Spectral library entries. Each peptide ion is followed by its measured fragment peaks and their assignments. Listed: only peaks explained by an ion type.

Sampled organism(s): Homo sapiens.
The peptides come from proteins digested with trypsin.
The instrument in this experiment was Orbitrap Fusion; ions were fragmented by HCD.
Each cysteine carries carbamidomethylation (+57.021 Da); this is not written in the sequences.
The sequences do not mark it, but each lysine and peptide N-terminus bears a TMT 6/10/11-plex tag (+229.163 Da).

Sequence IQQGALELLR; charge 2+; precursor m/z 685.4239
102.055	6	imm E
158.092	11	y1-NH3
175.119	80	y1
230.170	100	tag ion
271.176	16	y2-NH3
288.204	5	y2
315.259	31	a1
343.254	46	b1
384.261	10	y3-NH3
401.286	36	y3
471.313	29	b2
571.379	7	a3
599.373	18	b3
656.396	13	b4
676.415	11	prec-H2O²⁺
676.911	31	prec-NH3²⁺
727.430	50	b5
771.474	26	y7
840.517	30	b6
882.510	5	y8-NH3
899.533	30	y8
941.558	12	a7
969.556	88	b7
1009.577	6	y9-H2O
1010.563	16	y9-NH3
1027.590	85	y9
1082.640	44	b8
1195.721	21	b9
Probability correct: 99%

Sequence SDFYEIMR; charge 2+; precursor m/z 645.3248
102.055	6	imm E
104.053	9	imm M
112.087	5	imm R-NH3
120.081	7	imm F
136.076	16	imm Y
158.092	9	y1-NH3
175.119	53	y1
230.170	57	tag ion
289.133	19	y2-NH3
317.203	7	b1
402.217	5	y3-NH3
419.244	22	y3
432.229	35	b2
579.298	24	b3
636.317	6	prec-H2O²⁺
636.819	9	prec-H2O²⁺ M+1
711.350	6	y5
742.358	29	b4
843.409	11	a5
858.419	47	y6
871.404	100	b5
956.495	5	a6
973.448	10	y7
984.489	38	b6
1115.526	16	b7
Probability correct: 99%

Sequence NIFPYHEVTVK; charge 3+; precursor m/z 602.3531
110.071	99	imm H
120.081	15	imm F
136.076	5	imm Y
201.123	3	int VT
230.170	20	tag ion
239.114	4	int HE-CO
249.098	3	int HE-H2O
267.108	12	int HE
344.213	8	b1
376.275	66	y1
429.302	6	a2
457.297	31	b2
467.227	7	int HEVT
471.285	16	y6²⁺
475.344	29	y2
501.273	33	b6²⁺
527.226	3	int PYHE
565.795	50	b7²⁺
576.392	70	y3
586.359	8	b3-H2O
596.350	6	prec-H2O³⁺
596.680	8	prec-NH3³⁺
604.366	66	b3
615.328	8	b8²⁺
615.831	8	b8²⁺ M+1
656.847	6	b9-H2O²⁺
657.350	7	b9-H2O²⁺ M+1
665.856	4	b9²⁺
675.461	65	y4
701.416	9	b4
786.494	7	y5-H2O
804.503	52	y5
836.488	25	a5
864.482	100	b5
941.563	13	y6
1201.678	3	y8
Probability correct: 99%